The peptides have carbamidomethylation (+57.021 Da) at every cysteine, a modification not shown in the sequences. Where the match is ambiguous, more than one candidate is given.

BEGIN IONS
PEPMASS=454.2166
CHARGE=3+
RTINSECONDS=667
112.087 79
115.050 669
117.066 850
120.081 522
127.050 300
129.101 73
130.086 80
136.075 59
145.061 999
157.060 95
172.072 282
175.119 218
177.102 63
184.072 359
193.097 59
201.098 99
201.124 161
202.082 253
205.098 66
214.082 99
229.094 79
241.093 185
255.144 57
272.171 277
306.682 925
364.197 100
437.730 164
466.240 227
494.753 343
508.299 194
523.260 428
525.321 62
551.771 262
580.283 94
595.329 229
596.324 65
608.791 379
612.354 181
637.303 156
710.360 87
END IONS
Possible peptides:
* SGGGGGGGFDSPRPR [0.99]
Formula: C55H85N21O20
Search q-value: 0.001
Protein: Cold-shock protein (LMG27198_23040, A0A9W6GUI4)
Residues: 134-148
Order not shown by the fragments: P12-R13
Ions assigned:
* 175.119 = y1
* 272.171 = y2
* 525.321 = y4
* 612.354 = y5
* 306.682 = y5²⁺
* 364.197 = y6²⁺
* 437.730 = y7²⁺
* 466.240 = y8²⁺
* 494.753 = y9²⁺
* 523.260 = y10²⁺
* 551.771 = y11²⁺
* 580.283 = y12²⁺
* 608.791 = y13²⁺
* 637.303 = y14²⁺
* 145.061 = b2
* 202.082 = b3
* 255.144 = y2-NH3
* 508.299 = y4-NH3
* 595.329 = y5-NH3
* 710.360 = y6-NH3
* 127.050 = b2-H2O
* 184.072 = b3-H2O
* 241.093 = b4-H2O
* 117.066 = a2
* 115.050 = GG internal
* 172.072 = GGG internal
* 177.102 = GF-CO internal
* 205.098 = GF internal
* 229.094 = GGGG internal
* 112.087 = R-NH3 immonium
* 120.081 = F immonium

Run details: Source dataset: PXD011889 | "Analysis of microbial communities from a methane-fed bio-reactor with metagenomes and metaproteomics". Microbial communities from a methane-fed bioreactor using selenate as the electron acceptor were studied to link community members to methane oxidation and selenate reduction. Metagenomes from biological replicates served as the protein database for metaproteomic detection of expressed proteins. Urea lysis with sonication, reduction/alkylation, two-step trypsin digestion, high-pH reverse-phase fractionation pooled into four fractions; nanoLC (EASY-nLC 1000) C18 gradient, NSI, Q Exactive Plus data-dependent MS/MS (top 20). Proteolytic enzyme: trypsin. Acquisition details: instrument Q Exactive Plus, fragmentation HCD.